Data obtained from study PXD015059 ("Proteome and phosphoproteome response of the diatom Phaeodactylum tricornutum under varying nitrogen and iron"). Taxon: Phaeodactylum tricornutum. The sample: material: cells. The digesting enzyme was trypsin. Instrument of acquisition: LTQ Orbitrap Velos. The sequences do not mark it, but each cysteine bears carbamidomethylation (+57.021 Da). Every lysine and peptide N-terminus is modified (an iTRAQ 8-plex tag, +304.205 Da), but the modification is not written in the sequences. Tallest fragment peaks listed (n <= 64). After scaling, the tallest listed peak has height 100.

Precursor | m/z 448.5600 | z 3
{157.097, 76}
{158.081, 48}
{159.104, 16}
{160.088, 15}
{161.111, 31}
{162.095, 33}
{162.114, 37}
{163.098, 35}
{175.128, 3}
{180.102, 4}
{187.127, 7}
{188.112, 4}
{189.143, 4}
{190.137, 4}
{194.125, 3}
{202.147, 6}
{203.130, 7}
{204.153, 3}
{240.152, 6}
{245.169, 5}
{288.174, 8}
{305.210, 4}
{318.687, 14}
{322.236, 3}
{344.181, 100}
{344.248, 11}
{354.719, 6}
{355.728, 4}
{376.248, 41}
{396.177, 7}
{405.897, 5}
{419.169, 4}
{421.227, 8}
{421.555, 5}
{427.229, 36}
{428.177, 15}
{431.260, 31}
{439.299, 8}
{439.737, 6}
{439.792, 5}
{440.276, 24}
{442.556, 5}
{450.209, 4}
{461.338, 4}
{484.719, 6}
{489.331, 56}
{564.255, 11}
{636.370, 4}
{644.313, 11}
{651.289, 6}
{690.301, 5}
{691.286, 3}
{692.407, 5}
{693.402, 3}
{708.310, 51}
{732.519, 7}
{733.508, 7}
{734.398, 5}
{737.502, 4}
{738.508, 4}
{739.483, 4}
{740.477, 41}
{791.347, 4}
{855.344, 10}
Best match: ALM[+15.9949]GSNM[+15.9949]QR (0.99)
Error: -4.3 ppm
Share of listed intensity explained: 30%
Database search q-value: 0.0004
Source protein: DNA-directed RNA polymerase subunit beta (rpoB, A0T0D7)
Location: 838-846
Organism: Phaeodactylum tricornutum
Measured neutral mass: 1342.658 Da
Stretches of unproven order: M7-R9
Assigned peaks:
mz,ion
376.248,b1
396.177,y7-64(2+)
419.169,y7-18(2+)
427.229,p-64(3+)
428.177,y7(2+)
442.556,p-18(3+)
450.209,y3
461.338,a2
484.719,y8(2+)
489.331,b2
564.255,y4
636.370,b3
644.313,y6-64
651.289,y5
690.301,y6-18
691.286,y6-17
708.310,y6
791.347,y7-64
855.344,y7